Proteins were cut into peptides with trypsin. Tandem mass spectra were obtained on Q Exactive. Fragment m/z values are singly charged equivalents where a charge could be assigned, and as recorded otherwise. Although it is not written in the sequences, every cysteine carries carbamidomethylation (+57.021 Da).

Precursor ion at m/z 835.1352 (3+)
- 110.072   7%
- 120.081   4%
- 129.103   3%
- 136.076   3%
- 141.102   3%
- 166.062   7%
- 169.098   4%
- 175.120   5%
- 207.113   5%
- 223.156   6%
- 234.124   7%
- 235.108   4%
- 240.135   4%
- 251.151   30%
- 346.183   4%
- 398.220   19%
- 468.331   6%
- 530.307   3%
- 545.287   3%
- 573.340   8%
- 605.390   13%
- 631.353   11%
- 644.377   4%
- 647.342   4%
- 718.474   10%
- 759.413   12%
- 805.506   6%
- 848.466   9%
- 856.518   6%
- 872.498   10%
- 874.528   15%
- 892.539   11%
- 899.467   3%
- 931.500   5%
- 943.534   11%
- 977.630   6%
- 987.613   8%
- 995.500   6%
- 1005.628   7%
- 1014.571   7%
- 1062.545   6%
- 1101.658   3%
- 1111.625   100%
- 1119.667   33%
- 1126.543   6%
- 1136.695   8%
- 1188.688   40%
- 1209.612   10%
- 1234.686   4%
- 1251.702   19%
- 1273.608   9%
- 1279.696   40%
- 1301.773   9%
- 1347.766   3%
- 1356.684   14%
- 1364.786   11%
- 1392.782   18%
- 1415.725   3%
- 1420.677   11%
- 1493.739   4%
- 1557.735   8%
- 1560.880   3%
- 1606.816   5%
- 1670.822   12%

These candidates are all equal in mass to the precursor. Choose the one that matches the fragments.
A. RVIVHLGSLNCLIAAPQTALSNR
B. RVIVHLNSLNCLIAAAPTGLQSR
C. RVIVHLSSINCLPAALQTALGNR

C, peptide RVIVHLSSINCLPAALQTALGNR.

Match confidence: 99%
Identified fragments: imm H 110.072, internal PA-28 141.102, internal PA 169.098, y1 175.120, internal HL-28 223.156, internal PAA 240.135, internal HL 251.151, y3 346.183, b4 468.331, y5 530.307, b5 605.390, y6 631.353, b6 718.474, y7 759.413, b7 805.506, y8 872.498, b8-18 874.528, b8 892.539, y9 943.534, a9 977.630, b9-18 987.613, b9 1005.628, y10 1014.571, b10-18 1101.658, y11 1111.625, b10 1119.667, a11 1251.702, b11 1279.696, a12 1364.786, b12 1392.782, b14 1560.880